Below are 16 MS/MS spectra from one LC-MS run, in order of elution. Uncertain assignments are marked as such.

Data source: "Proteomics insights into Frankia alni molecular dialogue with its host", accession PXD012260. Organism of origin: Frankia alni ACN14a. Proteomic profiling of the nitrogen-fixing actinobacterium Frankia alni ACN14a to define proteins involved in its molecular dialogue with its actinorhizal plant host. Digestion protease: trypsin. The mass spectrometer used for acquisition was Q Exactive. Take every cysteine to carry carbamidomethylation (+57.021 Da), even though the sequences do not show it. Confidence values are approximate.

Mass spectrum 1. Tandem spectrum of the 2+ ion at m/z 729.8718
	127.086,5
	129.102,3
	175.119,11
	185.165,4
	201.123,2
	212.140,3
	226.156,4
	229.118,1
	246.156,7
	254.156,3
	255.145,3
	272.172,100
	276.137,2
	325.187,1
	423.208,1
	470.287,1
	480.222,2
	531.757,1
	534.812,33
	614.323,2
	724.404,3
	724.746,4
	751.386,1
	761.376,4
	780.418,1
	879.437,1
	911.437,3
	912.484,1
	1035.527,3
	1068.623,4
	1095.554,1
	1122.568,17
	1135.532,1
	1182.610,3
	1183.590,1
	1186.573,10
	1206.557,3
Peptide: M[Oxidation]KFGVQHGIGDPR with an M+1 precursor 0.99
PTMs: oxidation on M1
Chemical formula: C63H100N20O18S
Share of listed intensity explained: 64%
Bonds covered: 8 of 12
Ions assigned:
| m/z | ion |
|---|---|
| 175.119 | y1 |
| 272.172 | y2 |
| 614.323 | y6 |
| 751.386 | y7 |
| 879.437 | y8 |
| 1035.527 | y10 |
| 1182.610 | y11 |
| 276.137 | b2 |
| 423.208 | b3 |
| 480.222 | b4 |
| 1186.573 | b11 |
| 255.145 | y2-NH3 |
| 212.140 | b2-CH4SO |
| 780.418 | b7-CH4SO |
| 1122.568 | b11-CH4SO |

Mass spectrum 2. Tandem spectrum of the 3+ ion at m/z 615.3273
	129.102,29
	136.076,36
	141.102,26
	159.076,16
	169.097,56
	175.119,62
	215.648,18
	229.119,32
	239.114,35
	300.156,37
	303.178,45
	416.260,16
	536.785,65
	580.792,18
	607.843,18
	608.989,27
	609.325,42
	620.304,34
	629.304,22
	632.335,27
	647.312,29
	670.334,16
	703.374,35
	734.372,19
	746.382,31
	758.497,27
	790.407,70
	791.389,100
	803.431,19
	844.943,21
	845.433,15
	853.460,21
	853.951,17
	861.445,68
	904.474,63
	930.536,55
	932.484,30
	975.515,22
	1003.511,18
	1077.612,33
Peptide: HTIYNHFGDKQTLLR with an M+1 precursor 0.99
PTMs: none
Chemical formula: C83H127N25O23
Share of listed intensity explained: 31%
Bonds covered: 8 of 14
Ions assigned:
| m/z | ion |
|---|---|
| 175.119 | y1 |
| 758.497 | y6 |
| 930.536 | y8 |
| 1077.612 | y9 |
| 607.843 | y10++ |
| 746.382 | y12++ |
| 853.460 | y14++ |
| 239.114 | b2 |
| 629.304 | b5 |
| 844.943 | y14-NH3++ |
| 608.989 | prec-H2O+++ |
| 609.325 | prec-NH3+++ |
| 136.076 | imm(Y) |

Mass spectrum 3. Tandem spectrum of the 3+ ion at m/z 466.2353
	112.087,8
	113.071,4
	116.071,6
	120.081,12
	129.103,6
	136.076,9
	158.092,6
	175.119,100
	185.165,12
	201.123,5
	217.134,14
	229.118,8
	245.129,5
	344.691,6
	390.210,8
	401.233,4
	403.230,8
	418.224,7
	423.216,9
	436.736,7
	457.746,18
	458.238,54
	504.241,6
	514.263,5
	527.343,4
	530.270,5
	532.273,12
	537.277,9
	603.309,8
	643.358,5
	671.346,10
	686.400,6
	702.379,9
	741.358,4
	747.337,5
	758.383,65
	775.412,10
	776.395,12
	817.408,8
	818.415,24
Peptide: LVDGEWHIDGQK 0.60 / GARDPSYLFGGTR 0.20
More than one peptide fits the precursor and some of the fragments.
Ions assigned (first sequence):
| m/z | ion |
|---|---|
| 129.103 | y1-H2O |
| 185.165 | a2 |

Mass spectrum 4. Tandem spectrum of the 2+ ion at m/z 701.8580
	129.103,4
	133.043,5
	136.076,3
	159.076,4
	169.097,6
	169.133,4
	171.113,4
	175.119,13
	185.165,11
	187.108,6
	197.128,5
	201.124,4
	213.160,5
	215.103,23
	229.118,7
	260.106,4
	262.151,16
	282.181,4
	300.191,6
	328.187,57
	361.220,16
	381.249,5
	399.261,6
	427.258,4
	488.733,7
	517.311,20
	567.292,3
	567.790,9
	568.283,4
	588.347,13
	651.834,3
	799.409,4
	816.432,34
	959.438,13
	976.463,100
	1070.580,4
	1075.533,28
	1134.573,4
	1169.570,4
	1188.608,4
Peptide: VDLVCNNAGVVSR 0.99
PTMs: only the fixed ones
Chemical formula: C57H99N19O20S
Mass error: -1.4 ppm
Share of listed intensity explained: 85%
Bonds covered: 9 of 12
Ions assigned:
| m/z | ion |
|---|---|
| 175.119 | y1 |
| 262.151 | y2 |
| 361.220 | y3 |
| 517.311 | y5 |
| 588.347 | y6 |
| 816.432 | y8 |
| 976.463 | y9 |
| 488.733 | y9++ |
| 1075.533 | y10 |
| 1188.608 | y11 |
| 215.103 | b2 |
| 328.187 | b3 |
| 427.258 | b4 |
| 799.409 | y8-NH3 |
| 959.438 | y9-NH3 |
| 187.108 | a2 |
| 300.191 | a3 |
| 399.261 | a4 |
| 185.165 | internal-LV-CO |
| 201.124 | internal-DL-CO |
| 213.160 | internal-LV |
| 229.118 | internal-DL |
| 260.106 | internal-VC |
| 133.043 | imm(C(cam)) |

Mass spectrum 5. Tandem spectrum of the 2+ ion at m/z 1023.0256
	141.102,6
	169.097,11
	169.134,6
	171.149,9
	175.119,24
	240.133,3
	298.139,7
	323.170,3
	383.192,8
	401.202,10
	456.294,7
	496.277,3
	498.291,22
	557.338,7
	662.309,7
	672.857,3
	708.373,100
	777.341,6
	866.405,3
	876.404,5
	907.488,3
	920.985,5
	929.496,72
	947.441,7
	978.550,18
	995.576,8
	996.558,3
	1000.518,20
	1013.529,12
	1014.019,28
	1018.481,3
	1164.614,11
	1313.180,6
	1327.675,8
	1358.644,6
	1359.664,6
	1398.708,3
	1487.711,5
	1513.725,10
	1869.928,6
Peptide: ADLTIDAYGEPANRTPALR with an M+1 precursor 0.90
PTMs: none
Chemical formula: C88H142N26O30
Share of listed intensity explained: 80%
Bonds covered: 8 of 18
Ions assigned:
| m/z | ion |
|---|---|
| 175.119 | y1 |
| 456.294 | y4 |
| 557.338 | y5 |
| 995.576 | y9 |
| 498.291 | y9++ |
| 672.857 | y12++ |
| 708.373 | y13++ |
| 929.496 | y17++ |
| 401.202 | b4 |
| 1487.711 | b14 |
| 1869.928 | b18 |
| 978.550 | y9-NH3 |
| 1164.614 | y11-NH3 |
| 1327.675 | y12-NH3 |
| 1398.708 | y13-NH3 |
| 1513.725 | y14-NH3 |
| 920.985 | y17-NH3++ |
| 383.192 | b4-H2O |
| 496.277 | b5-H2O |
| 1013.529 | prec-H2O++ |
| 1014.019 | prec-NH3++ |
| 141.102 | internal-PA-CO |
| 169.097 | internal-PA |
| 298.139 | internal-EPA |

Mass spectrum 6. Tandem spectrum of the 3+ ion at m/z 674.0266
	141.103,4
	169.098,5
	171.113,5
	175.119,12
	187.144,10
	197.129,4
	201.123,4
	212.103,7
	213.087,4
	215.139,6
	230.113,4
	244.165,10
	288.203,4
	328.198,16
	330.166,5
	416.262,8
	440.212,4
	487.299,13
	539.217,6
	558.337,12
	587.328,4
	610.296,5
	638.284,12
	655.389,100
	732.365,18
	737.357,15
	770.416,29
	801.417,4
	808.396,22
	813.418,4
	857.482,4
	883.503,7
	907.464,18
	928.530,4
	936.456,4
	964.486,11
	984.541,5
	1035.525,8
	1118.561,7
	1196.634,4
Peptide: ADGSAHVVAVGATLDPAAGIAR with an M+1 precursor 0.99
PTMs: none
Chemical formula: C86H143N27O29
Share of listed intensity explained: 84%
Bonds covered: 14 of 21
Ions assigned:
| m/z | ion |
|---|---|
| 175.119 | y1 |
| 416.262 | y4 |
| 487.299 | y5 |
| 558.337 | y6 |
| 655.389 | y7 |
| 328.198 | y7++ |
| 770.416 | y8 |
| 883.503 | y9 |
| 984.541 | y10 |
| 539.217 | b6 |
| 638.284 | b7 |
| 737.357 | b8 |
| 808.396 | b9 |
| 907.464 | b10 |
| 964.486 | b11 |
| 1035.525 | b12 |
| 1118.561 | b13-H2O |
| 610.296 | a7 |
| 141.103 | internal-PA-CO |
| 169.098 | internal-PA |
| 171.113 | internal-VA |
| 187.144 | internal-TL-CO |
| 197.129 | internal-TL-H2O |
| 212.103 | internal-GAT-H2O |
| 213.087 | internal-DP |
| 215.139 | internal-TL |
| 230.113 | internal-GAT |
| 330.166 | internal-TLD |

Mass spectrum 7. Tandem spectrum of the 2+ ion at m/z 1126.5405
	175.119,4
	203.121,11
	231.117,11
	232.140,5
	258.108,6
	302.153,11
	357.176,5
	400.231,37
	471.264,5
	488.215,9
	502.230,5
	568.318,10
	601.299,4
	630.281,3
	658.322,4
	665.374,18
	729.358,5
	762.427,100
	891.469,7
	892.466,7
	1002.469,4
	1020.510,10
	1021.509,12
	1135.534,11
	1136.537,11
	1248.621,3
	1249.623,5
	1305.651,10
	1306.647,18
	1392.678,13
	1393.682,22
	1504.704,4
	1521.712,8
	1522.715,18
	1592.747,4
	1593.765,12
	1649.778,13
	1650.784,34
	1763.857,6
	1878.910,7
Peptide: MVAADLGAESGLDEEPPPAPAGR with an M+2 precursor 0.99
PTMs: none
Chemical formula: C95H152N26O35S
Share of listed intensity explained: 93%
Bonds covered: 19 of 22
Ions assigned:
| m/z | ion |
|---|---|
| 175.119 | y1 |
| 232.140 | y2 |
| 400.231 | y4 |
| 471.264 | y5 |
| 568.318 | y6 |
| 665.374 | y7 |
| 762.427 | y8 |
| 891.469 | y9 |
| 1020.510 | y10 |
| 1135.534 | y11 |
| 1248.621 | y12 |
| 1305.651 | y13 |
| 1392.678 | y14 |
| 1521.712 | y15 |
| 1592.747 | y16 |
| 1649.778 | y17 |
| 231.117 | b2 |
| 302.153 | b3 |
| 488.215 | b5 |
| 601.299 | b6 |
| 658.322 | b7 |
| 729.358 | b8 |
| 1002.469 | b11 |
| 1504.704 | y15-NH3 |
| 203.121 | a2 |
| 258.108 | internal-AAD |
| 357.176 | internal-VAAD |
| 892.466 | y9 iso1 |
| 1021.509 | y10 iso1 |
| 1136.537 | y11 iso1 |
| 1249.623 | y12 iso1 |
| 1306.647 | y13 iso1 |
| 1393.682 | y14 iso1 |
| 1522.715 | y15 iso1 |
| 1650.784 | y17 iso1 |

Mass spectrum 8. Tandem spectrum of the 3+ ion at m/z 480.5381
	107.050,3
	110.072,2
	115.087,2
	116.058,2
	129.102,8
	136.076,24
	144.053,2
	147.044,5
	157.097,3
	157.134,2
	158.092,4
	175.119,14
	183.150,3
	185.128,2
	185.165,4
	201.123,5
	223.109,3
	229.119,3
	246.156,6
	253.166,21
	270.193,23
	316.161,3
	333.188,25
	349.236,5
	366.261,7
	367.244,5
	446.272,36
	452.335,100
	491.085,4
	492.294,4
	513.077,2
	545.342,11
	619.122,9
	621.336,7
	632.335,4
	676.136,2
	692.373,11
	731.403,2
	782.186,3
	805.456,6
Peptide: YSGEEYLVLSAR and an iron(III) ion in place of three protons (+52.911 Da), position not fixed by the fragments 0.90
Ions assigned:
| m/z | ion |
|---|---|
| 175.119 | y1 |
| 246.156 | y2 |
| 333.188 | y3 |
| 446.272 | y4 |
| 545.342 | y5 |
| 619.122 | b5 |
| 782.186 | b6 |
| 158.092 | y1-NH3 |
| 316.161 | y3-NH3 |
| 223.109 | a2 |
| 136.076 | imm(Y) |

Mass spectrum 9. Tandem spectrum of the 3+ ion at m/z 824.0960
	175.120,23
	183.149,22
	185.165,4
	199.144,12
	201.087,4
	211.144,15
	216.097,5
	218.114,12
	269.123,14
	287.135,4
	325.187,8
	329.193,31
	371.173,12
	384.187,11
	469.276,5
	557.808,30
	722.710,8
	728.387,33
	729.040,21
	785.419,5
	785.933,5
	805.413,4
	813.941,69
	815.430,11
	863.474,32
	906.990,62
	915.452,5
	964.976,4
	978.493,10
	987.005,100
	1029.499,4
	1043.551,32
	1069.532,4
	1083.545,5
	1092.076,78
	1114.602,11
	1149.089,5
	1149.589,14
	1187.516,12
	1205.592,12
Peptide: ATNPLCSVGLNLDAGRFPKEPGR with an M+1 precursor 0.99
PTMs: only the fixed ones
Chemical formula: C106H173N33O33S
Share of listed intensity explained: 83%
Bonds covered: 11 of 22
Ions assigned:
| m/z | ion |
|---|---|
| 175.120 | y1 |
| 329.193 | y3 |
| 1114.602 | y10 |
| 557.808 | y10++ |
| 785.419 | y14++ |
| 813.941 | y15++ |
| 863.474 | y16++ |
| 906.990 | y17++ |
| 987.005 | y18++ |
| 1043.551 | y19++ |
| 1092.076 | y20++ |
| 728.387 | y20+++ |
| 1149.089 | y21++ |
| 287.135 | b3 |
| 384.187 | b4 |
| 978.493 | y18-NH3++ |
| 269.123 | b3-H2O |
| 183.149 | internal-PL-CO |
| 211.144 | internal-PL |
| 216.097 | internal-TN |
| 325.187 | internal-NPL |
| 371.173 | internal-PLC |
| 1149.589 | y21++ iso1 |

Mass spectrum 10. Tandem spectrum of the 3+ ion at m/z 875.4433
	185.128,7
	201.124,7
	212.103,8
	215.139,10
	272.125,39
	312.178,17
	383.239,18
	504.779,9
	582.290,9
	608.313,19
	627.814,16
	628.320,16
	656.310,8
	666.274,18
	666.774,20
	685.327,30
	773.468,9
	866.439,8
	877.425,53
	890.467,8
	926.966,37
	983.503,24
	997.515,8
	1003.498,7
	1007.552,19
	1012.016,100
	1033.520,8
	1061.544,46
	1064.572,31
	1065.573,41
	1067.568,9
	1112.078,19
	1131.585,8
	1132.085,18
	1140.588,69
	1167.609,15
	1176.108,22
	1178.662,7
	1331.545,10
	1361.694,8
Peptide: GDVAGTVGLVGVLDDRDEVVGGTEHR with an M+2 precursor 0.90
PTMs: none
Chemical formula: C109H180N34O41
Share of listed intensity explained: 69%
Bonds covered: 12 of 25
Ions assigned:
| m/z | ion |
|---|---|
| 312.178 | y2 |
| 656.310 | y6 |
| 983.503 | y9 |
| 627.814 | y11++ |
| 685.327 | y12++ |
| 877.425 | y16++ |
| 926.966 | y17++ |
| 1012.016 | y19++ |
| 1061.544 | y20++ |
| 1112.078 | y21++ |
| 1140.588 | y22++ |
| 1176.108 | y23++ |
| 272.125 | b3 |
| 1131.585 | y22-H2O++ |
| 1132.085 | y22-NH3++ |
| 1167.609 | y23-NH3++ |
| 582.290 | b7-H2O |
| 1007.552 | b12-H2O |
| 1003.498 | b21-H2O++ |
| 201.124 | internal-TV |
| 628.320 | y11++ iso1 |

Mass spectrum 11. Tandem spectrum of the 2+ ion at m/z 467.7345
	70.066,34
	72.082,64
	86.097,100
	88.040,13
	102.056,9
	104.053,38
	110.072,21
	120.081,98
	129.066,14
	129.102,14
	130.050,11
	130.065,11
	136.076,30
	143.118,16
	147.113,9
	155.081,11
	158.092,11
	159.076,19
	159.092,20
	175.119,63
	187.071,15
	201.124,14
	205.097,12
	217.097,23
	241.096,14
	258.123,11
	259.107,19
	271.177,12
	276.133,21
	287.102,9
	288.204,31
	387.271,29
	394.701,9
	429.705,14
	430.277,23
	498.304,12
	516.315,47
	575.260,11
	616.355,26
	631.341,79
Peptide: DAMWAALR with an M+1 precursor 0.99
PTMs: none
Chemical formula: C41H64N12O11S
Share of listed intensity explained: 36%
Bonds covered: 5 of 7
Ions assigned:
| m/z | ion |
|---|---|
| 175.119 | y1 |
| 288.204 | y2 |
| 430.277 | y4 |
| 616.355 | y5 |
| 187.071 | b2 |
| 158.092 | y1-NH3 |
| 271.177 | y2-NH3 |
| 88.040 | a1 |
| 159.076 | a2 |
| 86.097 | imm(L/I) |
| 104.053 | imm(M) |
| 159.092 | imm(W) |

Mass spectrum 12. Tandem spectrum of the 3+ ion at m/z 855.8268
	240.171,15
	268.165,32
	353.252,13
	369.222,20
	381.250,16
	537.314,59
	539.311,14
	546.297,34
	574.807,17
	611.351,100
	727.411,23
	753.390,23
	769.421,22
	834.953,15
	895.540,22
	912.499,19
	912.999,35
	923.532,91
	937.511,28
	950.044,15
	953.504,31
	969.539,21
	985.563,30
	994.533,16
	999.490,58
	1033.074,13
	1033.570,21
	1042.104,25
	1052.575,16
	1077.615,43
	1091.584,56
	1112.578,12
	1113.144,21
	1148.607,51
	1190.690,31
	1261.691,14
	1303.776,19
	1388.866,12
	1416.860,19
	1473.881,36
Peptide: SLRADLAPVPGLILGPGPAGTPPAQAK with an M+1 precursor 0.90
PTMs: none
Chemical formula: C116H194N32O33
Share of listed intensity explained: 60%
Bonds covered: 11 of 26
Ions assigned:
| m/z | ion |
|---|---|
| 611.351 | y6 |
| 769.421 | y8 |
| 937.511 | y10 |
| 994.533 | y11 |
| 1091.584 | y12 |
| 546.297 | y12++ |
| 1148.607 | y13 |
| 574.807 | y13++ |
| 1261.691 | y14 |
| 727.411 | b7 |
| 923.532 | b9 |
| 1077.615 | b11 |
| 539.311 | b11++ |
| 1190.690 | b12 |
| 1303.776 | b13 |
| 1416.860 | b14 |
| 1473.881 | b15 |
| 895.540 | a9 |
| 1388.866 | a14 |
| 268.165 | internal-APV |
| 381.250 | internal-LAPV |

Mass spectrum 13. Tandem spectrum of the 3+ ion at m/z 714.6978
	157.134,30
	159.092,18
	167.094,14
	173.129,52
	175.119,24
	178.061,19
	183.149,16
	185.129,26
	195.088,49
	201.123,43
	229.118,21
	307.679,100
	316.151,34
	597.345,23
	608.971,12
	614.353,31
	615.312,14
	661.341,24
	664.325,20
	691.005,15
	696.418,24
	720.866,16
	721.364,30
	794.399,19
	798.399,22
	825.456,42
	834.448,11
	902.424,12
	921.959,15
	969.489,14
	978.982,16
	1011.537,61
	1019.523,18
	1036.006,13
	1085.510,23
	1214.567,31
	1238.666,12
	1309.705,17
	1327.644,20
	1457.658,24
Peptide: LAGGPGTFLLESAEHGGVWSR with an M+1 precursor 0.99
PTMs: none
Chemical formula: C96H145N27O29
Share of listed intensity explained: 29%
Bonds covered: 9 of 20
Ions assigned:
| m/z | ion |
|---|---|
| 175.119 | y1 |
| 661.341 | y6 |
| 798.399 | y7 |
| 1085.510 | y10 |
| 1327.644 | y12 |
| 664.325 | y12++ |
| 720.866 | y13++ |
| 794.399 | y14++ |
| 921.959 | y17++ |
| 978.982 | y19++ |
| 185.129 | b2 |
| 157.134 | a2 |
| 159.092 | imm(W) |
| 721.364 | y13++ iso1 |

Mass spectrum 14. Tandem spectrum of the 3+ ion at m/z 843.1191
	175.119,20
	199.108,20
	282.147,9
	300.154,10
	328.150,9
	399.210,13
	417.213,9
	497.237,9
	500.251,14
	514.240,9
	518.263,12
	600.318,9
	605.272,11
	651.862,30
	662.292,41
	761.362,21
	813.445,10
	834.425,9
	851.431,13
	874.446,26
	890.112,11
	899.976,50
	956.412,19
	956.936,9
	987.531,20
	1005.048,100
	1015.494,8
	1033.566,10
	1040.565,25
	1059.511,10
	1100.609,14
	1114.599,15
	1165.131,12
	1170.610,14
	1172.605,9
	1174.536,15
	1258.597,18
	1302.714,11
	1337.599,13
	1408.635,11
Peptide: TPTFAPLPGQVDLPAFERETLAR with an M+1 precursor 0.90
PTMs: none
Chemical formula: C115H180N30O34
Share of listed intensity explained: 47%
Bonds covered: 7 of 22
Ions assigned:
| m/z | ion |
|---|---|
| 175.119 | y1 |
| 1302.714 | y11 |
| 651.862 | y11++ |
| 899.976 | y16++ |
| 1005.048 | y18++ |
| 1040.565 | y19++ |
| 199.108 | b2 |
| 300.154 | b3 |
| 518.263 | b5 |
| 1172.605 | y10-NH3 |
| 282.147 | b3-H2O |
| 500.251 | b5-H2O |
| 417.213 | internal-PTFA |
| 497.237 | internal-PGQVD |

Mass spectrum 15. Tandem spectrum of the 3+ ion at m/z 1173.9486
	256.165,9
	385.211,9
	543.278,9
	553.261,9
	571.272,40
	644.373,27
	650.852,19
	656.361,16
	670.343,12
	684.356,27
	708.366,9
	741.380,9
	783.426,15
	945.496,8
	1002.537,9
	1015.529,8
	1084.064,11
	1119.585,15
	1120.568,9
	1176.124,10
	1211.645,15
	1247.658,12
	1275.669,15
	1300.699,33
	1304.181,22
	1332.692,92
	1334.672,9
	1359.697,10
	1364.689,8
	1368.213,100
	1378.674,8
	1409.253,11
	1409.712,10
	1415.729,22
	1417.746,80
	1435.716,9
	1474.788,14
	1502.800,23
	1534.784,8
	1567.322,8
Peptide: AAIEEGIVAGGGAALAHVTSVLDDGLGRTGDELAGVR with an M+2 precursor 0.90
PTMs: none
Chemical formula: C149H249N45O53
Share of listed intensity explained: 83%
Bonds covered: 17 of 36
Ions assigned:
| m/z | ion |
|---|---|
| 644.373 | y6 |
| 1300.699 | y13 |
| 650.852 | y13++ |
| 1415.729 | y14 |
| 708.366 | y14++ |
| 1015.529 | y20++ |
| 1084.064 | y21++ |
| 1119.585 | y22++ |
| 1176.124 | y23++ |
| 1211.645 | y24++ |
| 1275.669 | y26++ |
| 1304.181 | y27++ |
| 1332.692 | y28++ |
| 1368.213 | y29++ |
| 1417.746 | y30++ |
| 1502.800 | y32++ |
| 1567.322 | y33++ |
| 256.165 | b3 |
| 385.211 | b4 |
| 571.272 | b6 |
| 684.356 | b7 |
| 783.426 | b8 |
| 1359.697 | y29-NH3++ |
| 553.261 | b6-H2O |
| 543.278 | a6 |
| 656.361 | a7 |

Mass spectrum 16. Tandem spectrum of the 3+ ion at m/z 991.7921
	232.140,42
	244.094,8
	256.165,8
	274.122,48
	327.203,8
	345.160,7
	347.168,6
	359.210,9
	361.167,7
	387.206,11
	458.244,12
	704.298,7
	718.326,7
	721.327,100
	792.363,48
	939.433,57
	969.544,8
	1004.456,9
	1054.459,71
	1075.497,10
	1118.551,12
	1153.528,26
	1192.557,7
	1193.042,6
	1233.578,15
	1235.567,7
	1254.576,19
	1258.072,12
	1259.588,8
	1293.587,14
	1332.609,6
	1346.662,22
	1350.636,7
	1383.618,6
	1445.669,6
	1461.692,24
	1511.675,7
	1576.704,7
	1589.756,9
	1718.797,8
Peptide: MAALAMEMLRDIDQETVDFAPNYDGR with an M+1 precursor 0.99
PTMs: none
Chemical formula: C126H198N34O43S3
Share of listed intensity explained: 88%
Bonds covered: 17 of 25
Ions assigned:
| m/z | ion |
|---|---|
| 232.140 | y2 |
| 347.168 | y3 |
| 721.327 | y6 |
| 361.167 | y6++ |
| 792.363 | y7 |
| 939.433 | y8 |
| 1054.459 | y9 |
| 1153.528 | y10 |
| 1254.576 | y11 |
| 1383.618 | y12 |
| 1511.675 | y13 |
| 1258.072 | y21++ |
| 1293.587 | y22++ |
| 274.122 | b3 |
| 387.206 | b4 |
| 458.244 | b5 |
| 718.326 | b7 |
| 1118.551 | b10 |
| 1233.578 | b11 |
| 1346.662 | b12 |
| 1461.692 | b13 |
| 1589.756 | b14 |
| 1718.797 | b15 |
| 704.298 | y6-NH3 |
| 359.210 | a4 |
| 244.094 | internal-DQ |
| 256.165 | internal-AAL |
| 327.203 | internal-AALA |